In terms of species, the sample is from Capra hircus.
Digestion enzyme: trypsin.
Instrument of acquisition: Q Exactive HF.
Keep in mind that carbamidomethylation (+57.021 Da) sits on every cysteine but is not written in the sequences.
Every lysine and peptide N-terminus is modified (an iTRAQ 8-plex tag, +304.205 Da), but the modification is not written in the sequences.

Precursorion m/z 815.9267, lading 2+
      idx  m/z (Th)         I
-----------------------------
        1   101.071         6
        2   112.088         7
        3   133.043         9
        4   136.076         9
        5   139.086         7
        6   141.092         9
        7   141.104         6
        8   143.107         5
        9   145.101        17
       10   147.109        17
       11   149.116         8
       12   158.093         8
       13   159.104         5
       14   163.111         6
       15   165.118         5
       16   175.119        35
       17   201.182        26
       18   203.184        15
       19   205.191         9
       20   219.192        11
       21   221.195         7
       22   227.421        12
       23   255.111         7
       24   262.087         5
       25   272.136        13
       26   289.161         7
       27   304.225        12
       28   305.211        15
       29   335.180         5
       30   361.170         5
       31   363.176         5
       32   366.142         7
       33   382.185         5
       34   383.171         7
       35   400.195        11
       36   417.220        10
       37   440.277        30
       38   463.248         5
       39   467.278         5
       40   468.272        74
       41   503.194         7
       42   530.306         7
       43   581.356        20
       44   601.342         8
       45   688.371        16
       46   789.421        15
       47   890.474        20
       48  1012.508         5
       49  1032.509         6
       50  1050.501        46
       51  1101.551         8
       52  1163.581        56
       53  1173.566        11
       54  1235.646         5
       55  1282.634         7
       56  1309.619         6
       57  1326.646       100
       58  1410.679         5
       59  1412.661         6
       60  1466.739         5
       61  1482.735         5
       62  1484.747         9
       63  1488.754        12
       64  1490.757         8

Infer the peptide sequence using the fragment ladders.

Charge 2+ and m/z 815.9267 put the neutral mass of the precursor at 1629.839 Da.

Series: y; read from: C-terminus; start: water plus a proton (19.018):
y1 175.119: +156.101 = R
y2 289.161: +114.042 = N
y3 417.220: +128.059 = Q
y4 530.306: +113.086 = L/I
y5 601.342: +71.036 = A
y6 688.371: +87.029 = S
y7 789.421: +101.050 = T
y8 890.474: +101.053 = T
y9 1050.501: +160.027 = C(+57.02)
y10 1163.581: +113.080 = L/I
Delta mass, final y ion to intact peptide (MH+): 467.27 = Y with the terminal +304.21

Reading the b ions from the N-terminus, with a proton (1.007) as the start:
b1 468.272: +467.265 = Y with the terminal +304.21
b2 581.356: +113.084 = L/I
b? 1101.551: +520.195 = residues left unassigned

Result: YICTTSAIQNR, 1629.845 Da (calculated). The steps do not tell L from I, so the letters chosen there are not shown by the ladders.

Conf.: almost certain
Peak labels:
* 175.12 = y1+
* 289.16 = y2+
* 417.22 = y3+
* 530.31 = y4+
* 601.34 = y5+
* 688.37 = y6+
* 789.42 = y7+
* 890.47 = y8+
* 1050.50 = y9+
* 1163.58 = y10+
* 468.27 = b1+
* 581.36 = b2+
* 1101.55 = b7+
* 158.09 = y1-NH3+
* 272.14 = y2-NH3+
* 400.20 = y3-NH3+
* 1012.51 = b6-H2O+
* 440.28 = a1+
* 262.09 = int. CT
* 361.17 = int. TTSA
* 101.07 = Imm-Q
* 112.09 = Imm-R-NH3
* 133.04 = Imm-C(cam)
* 136.08 = Imm-Y
* 305.21 = intact tag